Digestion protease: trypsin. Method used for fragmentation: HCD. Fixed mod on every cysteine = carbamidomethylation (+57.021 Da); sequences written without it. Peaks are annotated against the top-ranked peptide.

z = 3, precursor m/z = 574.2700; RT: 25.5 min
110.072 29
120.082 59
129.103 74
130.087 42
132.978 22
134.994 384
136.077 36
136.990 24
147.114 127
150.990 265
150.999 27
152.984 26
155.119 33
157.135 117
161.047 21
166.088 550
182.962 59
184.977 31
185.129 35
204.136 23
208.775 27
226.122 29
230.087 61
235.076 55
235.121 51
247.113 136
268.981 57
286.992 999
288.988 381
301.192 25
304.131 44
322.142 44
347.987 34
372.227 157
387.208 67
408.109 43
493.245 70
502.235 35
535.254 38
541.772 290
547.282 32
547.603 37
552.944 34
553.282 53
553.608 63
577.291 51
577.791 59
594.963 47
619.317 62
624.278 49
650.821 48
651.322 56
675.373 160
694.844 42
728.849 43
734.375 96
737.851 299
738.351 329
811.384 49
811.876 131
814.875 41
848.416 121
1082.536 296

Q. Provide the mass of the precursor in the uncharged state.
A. The calculation (m/z − 1.00728) × 3 returns 1719.788 Da.

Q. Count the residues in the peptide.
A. Peptide length = 16 residues.

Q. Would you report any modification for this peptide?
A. Reportable modification: yes; oxidation on M2.

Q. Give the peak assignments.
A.
147.114	y1
372.227	y3
734.375	y7
848.416	y8
493.245	y9^2
1082.536	y10
541.772	y10^2
577.291	y11^2
650.821	y12^2
737.851	y14^2
811.384	y15^2
247.113	b2
129.103	y1-H2O
130.087	y1-NH3
728.849	y14-H2O^2
552.944	p-CH4SO^3
304.131	SSF-H2O internal
322.142	SSF internal
624.278	PHNSST internal
110.072	Imm-H
120.082	Imm-F
553.282	p-CH4SO^3 M+1
577.791	y11^2 M+1
651.322	y12^2 M+1
738.351	y14^2 M+1

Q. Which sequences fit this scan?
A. VM(+15.99)SSFAPHNSSTSPQK
Reliability: 0.90